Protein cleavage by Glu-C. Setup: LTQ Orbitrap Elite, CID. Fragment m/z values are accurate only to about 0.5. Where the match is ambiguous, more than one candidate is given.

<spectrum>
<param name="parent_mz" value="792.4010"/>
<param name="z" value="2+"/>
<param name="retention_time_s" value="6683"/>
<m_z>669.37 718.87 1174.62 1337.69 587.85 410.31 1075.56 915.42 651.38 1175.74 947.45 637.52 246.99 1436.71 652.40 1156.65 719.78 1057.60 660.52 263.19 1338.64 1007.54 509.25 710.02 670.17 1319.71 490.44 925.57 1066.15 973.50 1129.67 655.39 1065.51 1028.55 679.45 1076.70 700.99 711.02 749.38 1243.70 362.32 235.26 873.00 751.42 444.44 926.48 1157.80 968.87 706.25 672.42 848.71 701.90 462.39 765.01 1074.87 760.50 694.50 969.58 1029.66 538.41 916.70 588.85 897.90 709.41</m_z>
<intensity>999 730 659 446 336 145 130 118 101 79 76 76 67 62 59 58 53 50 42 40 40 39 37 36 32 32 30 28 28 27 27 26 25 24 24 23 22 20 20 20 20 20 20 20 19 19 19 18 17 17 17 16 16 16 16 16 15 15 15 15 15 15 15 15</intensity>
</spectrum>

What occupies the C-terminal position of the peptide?
That is glutamate (E).

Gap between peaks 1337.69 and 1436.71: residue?
Gap: 99.02 | Match: valine (V) | Residue mass: 99.07

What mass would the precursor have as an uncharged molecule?
With 1.00728 as the proton mass, (m/z − 1.00728) × 2 = 1582.787 Da.

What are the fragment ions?
410.31  y3 +YVE
509.25  y4 +V
637.52  y5 +Q
915.42  y7 +DY
1028.55  y8 +L
1129.67  y9 +T
669.37  b7
947.45  b9 +DY
1075.56  b10 +Q
1174.62  b11 +V
1337.69  b12 +Y
1436.71  b13 +V
651.38  b7-H2O
1057.60  b10-H2O
1156.65  b11-H2O
1319.71  b12-H2O
1029.66  y8 iso1
1076.70  b10 iso1
1157.80  b11-H2O iso1
1175.74  b11 iso1

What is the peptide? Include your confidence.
{"VGALNTLDYQVYVE": "secure"}

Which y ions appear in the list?
y3, y4, y5, y7, y8 and y9.